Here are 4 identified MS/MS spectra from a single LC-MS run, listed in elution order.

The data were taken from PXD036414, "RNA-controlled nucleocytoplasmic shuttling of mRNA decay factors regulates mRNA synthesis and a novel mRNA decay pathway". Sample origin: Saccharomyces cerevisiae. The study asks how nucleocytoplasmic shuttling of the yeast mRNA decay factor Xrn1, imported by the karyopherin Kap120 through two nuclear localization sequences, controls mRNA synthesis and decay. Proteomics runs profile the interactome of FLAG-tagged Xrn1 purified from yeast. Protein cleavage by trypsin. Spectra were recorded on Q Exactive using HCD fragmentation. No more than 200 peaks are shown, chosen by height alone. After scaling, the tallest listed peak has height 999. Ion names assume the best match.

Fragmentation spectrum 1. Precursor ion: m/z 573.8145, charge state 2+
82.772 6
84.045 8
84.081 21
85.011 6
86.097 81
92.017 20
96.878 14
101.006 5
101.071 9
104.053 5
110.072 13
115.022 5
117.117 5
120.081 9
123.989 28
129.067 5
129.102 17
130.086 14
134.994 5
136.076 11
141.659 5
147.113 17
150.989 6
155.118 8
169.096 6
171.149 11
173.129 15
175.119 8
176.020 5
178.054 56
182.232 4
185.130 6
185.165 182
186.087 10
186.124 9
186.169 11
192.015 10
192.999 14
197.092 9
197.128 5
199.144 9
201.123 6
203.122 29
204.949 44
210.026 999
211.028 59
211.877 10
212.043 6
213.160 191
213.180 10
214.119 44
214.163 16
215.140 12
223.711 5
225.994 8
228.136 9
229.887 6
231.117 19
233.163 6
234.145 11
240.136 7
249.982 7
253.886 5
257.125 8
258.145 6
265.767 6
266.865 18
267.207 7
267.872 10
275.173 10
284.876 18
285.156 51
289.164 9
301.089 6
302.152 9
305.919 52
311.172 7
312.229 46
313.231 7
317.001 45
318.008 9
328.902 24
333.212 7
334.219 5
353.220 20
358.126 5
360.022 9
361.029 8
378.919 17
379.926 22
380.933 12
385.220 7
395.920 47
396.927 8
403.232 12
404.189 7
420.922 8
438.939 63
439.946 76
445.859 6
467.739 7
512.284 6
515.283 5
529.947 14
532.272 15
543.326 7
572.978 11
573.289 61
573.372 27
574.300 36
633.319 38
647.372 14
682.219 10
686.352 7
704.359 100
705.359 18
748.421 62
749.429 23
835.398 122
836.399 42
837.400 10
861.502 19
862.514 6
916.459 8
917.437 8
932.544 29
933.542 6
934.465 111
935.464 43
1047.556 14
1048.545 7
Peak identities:
147.113 y1
275.173 y2
403.232 y3
532.272 y4
633.319 y5
704.359 y6
835.398 y7
934.465 y8
467.739 y8^2
1047.556 y9
213.160 b2
312.229 b3
129.102 y1-H2O
130.086 y1-NH3
258.145 y2-NH3
385.220 y3-H2O
686.352 y6-H2O
916.459 y8-H2O
917.437 y8-NH3
185.165 a2
302.152 internal-VMA
84.045 immonium E-H2O
84.081 immonium K-NH3
86.097 immonium L/I
101.071 immonium Q
104.053 immonium M
186.169 a2+i
214.163 b2+i
313.231 b3+i
705.359 y6+i
836.399 y7+i
837.400 y7+2i
935.464 y8+i
Best candidate: VLVMATEQQK [99%]
Calculated monoisotopic mass: 1145.6114 Da
Explained intensity: 32%
Bond coverage: 9 of 9
Order not fixed by the main ion series: none

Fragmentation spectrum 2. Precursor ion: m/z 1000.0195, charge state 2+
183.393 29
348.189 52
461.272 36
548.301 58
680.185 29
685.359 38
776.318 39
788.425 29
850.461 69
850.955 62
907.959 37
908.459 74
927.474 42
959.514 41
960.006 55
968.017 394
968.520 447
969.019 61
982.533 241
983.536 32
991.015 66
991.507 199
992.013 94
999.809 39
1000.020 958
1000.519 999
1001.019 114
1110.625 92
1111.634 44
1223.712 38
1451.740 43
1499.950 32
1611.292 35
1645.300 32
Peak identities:
348.189 y3
461.272 y4
548.301 y5
685.359 y6
982.533 y9
1110.625 y10
1223.712 y11
907.959 y16^2
776.318 b7
1451.740 b13
968.017 precursor-CH4SO^2
991.015 precursor-H2O^2
991.507 precursor-NH3^2
1000.020 precursor^2
908.459 y16^2+i
968.520 precursor-CH4SO^2+i
969.019 precursor-CH4SO^2+2i
983.536 y9+i
992.013 precursor-NH3^2+i
1000.519 precursor^2+i
1001.019 precursor^2+2i
1111.634 y10+i
Best candidate: ALDNSQM(ox)IKPSLHSLSNK [90%]
Calculated monoisotopic mass: 1998.0204 Da
Explained intensity: 89%
Bond coverage: 8 of 17
Order not fixed by the main ion series: A1-L2, D3-M7, P10-L12, S16-K18

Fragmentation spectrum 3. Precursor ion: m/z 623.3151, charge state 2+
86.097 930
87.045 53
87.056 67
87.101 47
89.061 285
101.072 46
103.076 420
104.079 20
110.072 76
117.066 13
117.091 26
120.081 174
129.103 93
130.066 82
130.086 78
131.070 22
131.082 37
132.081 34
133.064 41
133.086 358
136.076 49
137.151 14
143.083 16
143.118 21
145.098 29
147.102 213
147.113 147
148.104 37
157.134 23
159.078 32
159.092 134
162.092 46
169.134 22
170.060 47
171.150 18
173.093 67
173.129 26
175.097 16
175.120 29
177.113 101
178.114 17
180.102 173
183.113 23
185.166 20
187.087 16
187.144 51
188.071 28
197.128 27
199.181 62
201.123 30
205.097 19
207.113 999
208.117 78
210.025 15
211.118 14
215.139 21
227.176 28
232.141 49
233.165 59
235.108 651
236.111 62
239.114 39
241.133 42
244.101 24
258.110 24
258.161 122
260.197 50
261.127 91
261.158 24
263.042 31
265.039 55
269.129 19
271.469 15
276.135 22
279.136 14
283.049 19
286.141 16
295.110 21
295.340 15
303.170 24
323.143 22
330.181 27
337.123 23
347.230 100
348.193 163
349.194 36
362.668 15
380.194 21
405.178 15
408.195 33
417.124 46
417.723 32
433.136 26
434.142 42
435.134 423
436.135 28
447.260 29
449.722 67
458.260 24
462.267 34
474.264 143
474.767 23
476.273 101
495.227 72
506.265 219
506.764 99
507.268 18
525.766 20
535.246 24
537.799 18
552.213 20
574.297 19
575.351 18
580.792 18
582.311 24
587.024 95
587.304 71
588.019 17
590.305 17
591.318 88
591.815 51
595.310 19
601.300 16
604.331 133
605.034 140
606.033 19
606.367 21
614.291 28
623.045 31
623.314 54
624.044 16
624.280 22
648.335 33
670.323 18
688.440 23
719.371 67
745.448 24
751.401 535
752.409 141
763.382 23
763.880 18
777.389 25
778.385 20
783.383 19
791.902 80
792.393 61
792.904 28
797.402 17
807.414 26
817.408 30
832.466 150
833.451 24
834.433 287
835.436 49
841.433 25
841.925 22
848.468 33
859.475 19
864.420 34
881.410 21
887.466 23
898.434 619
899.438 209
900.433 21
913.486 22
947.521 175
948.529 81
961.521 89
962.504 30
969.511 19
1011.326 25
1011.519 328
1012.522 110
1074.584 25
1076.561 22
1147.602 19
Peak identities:
147.113 y1
260.197 y2
347.230 y3
476.273 y4
604.331 y5
751.401 y6
898.434 y7
449.722 y7^2
1011.519 y8
506.265 y8^2
235.108 b2
348.193 b3
495.227 b4
129.103 y1-H2O
130.086 y1-NH3
458.260 y4-H2O
587.304 y5-NH3
834.433 y7-CH4SO
881.410 y7-NH3
417.723 y7-CH4SO^2
947.521 y8-CH4SO
474.264 y8-CH4SO^2
330.181 b3-H2O
207.113 a2
591.318 precursor-CH4SO^2
623.314 precursor^2
173.129 internal-SL-CO
183.113 internal-SL-H2O
201.123 internal-SL
258.110 internal-QE
261.127 internal-IM(ox)
276.135 internal-FQ
295.110 internal-M(ox)F
405.178 internal-FQE
408.195 internal-FIM(ox)
552.213 internal-M(ox)FQE
86.097 immonium L/I
101.072 immonium Q
120.081 immonium F
87.101 immonium L/I+i
208.117 a2+i
236.111 b2+i
349.194 b3+i
474.767 y8-CH4SO^2+i
506.764 y8^2+i
507.268 y8^2+2i
591.815 precursor-CH4SO^2+i
752.409 y6+i
835.436 y7-CH4SO+i
899.438 y7+i
900.433 y7+2i
948.529 y8-CH4SO+i
1012.522 y8+i
Best candidate: SFIM(ox)FQESLK [99%]
Calculated monoisotopic mass: 1244.6111 Da
Explained intensity: 57%
Bond coverage: 8 of 9
Order not fixed by the main ion series: S1-F2

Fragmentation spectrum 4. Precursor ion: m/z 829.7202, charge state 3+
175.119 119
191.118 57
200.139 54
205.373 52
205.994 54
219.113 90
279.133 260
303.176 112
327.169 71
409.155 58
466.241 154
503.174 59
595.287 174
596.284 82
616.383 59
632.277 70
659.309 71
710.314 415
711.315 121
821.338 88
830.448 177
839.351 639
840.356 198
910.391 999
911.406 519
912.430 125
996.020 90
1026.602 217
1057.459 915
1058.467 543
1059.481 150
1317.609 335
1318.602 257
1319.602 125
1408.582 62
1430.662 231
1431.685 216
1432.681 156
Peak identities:
175.119 y1
303.176 y2
466.241 y3
595.287 y4
710.314 y5
839.351 y6
910.391 y7
1057.459 y8
1317.609 b11
659.309 b11^2
1430.662 b12
821.338 y6-H2O
191.118 internal-FA-CO
219.113 internal-FA
409.155 internal-MNY
711.315 y5+i
840.356 y6+i
1058.467 y8+i
1318.602 b11+i
1319.602 b11+2i
Best candidate: KVFQMNYFSDGLFAEDEYQR [90%]
Calculated monoisotopic mass: 2486.1213 Da
Explained intensity: 70%
Bond coverage: 9 of 19
Order not fixed by the main ion series: K1-G11